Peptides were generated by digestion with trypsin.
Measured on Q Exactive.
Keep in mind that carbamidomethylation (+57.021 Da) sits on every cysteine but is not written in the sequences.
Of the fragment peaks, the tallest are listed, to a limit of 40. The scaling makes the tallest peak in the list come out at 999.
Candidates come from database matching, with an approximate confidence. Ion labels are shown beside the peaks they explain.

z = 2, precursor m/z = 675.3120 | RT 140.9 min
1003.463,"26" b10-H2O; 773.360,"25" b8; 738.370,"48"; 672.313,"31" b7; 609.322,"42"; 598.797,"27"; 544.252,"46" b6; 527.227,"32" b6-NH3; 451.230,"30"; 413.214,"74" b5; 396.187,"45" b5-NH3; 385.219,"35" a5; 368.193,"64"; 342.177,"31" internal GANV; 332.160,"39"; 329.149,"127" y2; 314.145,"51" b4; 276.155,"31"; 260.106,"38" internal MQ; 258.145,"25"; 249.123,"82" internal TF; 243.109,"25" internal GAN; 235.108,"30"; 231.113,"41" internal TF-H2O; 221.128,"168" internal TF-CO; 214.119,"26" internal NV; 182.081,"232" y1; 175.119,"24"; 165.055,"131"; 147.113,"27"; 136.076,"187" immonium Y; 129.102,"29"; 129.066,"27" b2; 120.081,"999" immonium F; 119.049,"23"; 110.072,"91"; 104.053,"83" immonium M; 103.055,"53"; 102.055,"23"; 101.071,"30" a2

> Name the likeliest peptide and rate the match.
* AGANVMQTFTFY [99%]

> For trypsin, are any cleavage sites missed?
Missed sites: 0.

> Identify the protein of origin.
Hcy-binding domain-containing protein (A0A8C4IDY6), residues 61 to 72 (shared; other genes: 6).